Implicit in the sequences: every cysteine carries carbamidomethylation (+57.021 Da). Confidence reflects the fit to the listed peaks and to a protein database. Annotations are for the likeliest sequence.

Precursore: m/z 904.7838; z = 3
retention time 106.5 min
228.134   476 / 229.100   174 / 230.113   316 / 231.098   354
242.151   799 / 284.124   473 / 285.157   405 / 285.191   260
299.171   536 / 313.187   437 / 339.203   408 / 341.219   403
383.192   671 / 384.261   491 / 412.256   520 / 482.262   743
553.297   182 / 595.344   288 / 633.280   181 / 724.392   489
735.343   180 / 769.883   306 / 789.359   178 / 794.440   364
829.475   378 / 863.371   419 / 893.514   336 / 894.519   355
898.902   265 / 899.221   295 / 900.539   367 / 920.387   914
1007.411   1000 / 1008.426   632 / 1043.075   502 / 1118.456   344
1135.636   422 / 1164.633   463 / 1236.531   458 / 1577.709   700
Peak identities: y7 863.371; y8 920.387; y11 1236.531; y14 1577.709; y14++ 789.359; b3 242.151; b4 341.219; b5 412.256; b9 794.440; b10 893.514; b12 1135.636; y10-NH3 1118.456; a5 384.261; internal PAD 284.124; internal VAPA 339.203; internal PADV 383.192; internal PADVV 482.262; internal PADVVI 595.344; b10 M+1 894.519
First choice: AGIVAPADVVIEPMLTQSGPDQHGFY - 90%
Molecular formula: C122H186N30O38S; Monoisotopic mass: 2711.3265 Da; Error: +1.1 ppm; Explained intensity: 53%; Bond coverage: 9 of 25; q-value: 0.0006; Precursor neutral mass: 2711.330 Da; Cleavage: one end was not made by the enzyme

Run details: Taxon: Giardia lamblia ATCC 50803. The enzyme used for digestion was trypsin. MS2 spectra: HCD, acquired on Q Exactive Plus.